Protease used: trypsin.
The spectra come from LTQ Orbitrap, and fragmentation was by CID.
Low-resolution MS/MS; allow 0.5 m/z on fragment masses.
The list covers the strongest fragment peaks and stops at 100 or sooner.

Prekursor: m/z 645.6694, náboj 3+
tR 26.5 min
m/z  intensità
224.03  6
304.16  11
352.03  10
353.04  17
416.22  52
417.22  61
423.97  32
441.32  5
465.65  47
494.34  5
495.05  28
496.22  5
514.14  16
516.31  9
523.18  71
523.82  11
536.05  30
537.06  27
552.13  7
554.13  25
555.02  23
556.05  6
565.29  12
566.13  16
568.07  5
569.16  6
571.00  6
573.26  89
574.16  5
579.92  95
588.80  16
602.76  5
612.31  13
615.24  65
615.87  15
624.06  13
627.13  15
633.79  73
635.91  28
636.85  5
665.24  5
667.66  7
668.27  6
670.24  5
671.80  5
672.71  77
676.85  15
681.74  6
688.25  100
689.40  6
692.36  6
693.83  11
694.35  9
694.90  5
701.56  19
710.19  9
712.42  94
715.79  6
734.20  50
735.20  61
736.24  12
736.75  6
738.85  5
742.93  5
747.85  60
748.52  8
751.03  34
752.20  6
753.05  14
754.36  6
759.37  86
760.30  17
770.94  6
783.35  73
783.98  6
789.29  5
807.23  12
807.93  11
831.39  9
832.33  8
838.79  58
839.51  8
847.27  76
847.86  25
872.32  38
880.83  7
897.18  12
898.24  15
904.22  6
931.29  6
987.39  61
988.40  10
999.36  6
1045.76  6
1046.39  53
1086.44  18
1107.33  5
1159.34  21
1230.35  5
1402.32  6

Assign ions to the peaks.
304.16 y2, 417.22 y3, 516.31 y4, 573.26 y5, 688.25 y6, 759.37 y7, 872.32 y8, 987.39 y9, 1086.44 y10, 612.31 y11++, 676.85 y12++, 712.42 y13++, 747.85 y14++, 783.35 y15++, 847.27 y16++, 441.32 b4, 588.80 b11++, 624.06 b12++, 681.74 b13++, 710.19 b14++, 880.83 b17++, 670.24 y6-H2O, 738.85 y14-H2O++, 224.03 b2-H2O, 353.04 b3-NH3, 566.13 b6-NH3, 694.35 b7-H2O, 831.39 b8-H2O, 465.65 b9-H2O++, 579.92 b11-H2O++, 615.24 b12-H2O++, 672.71 b13-H2O++, 751.03 b15-H2O++, 565.29 b6-H2O or y16+++, 574.16 y5 iso1, 689.40 y6 iso1, 760.30 y7 iso1, 988.40 y9 iso1

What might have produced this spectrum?
#1 QLQAAAEHVDIADGVIER | 0.99

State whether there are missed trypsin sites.
The peptide contains none.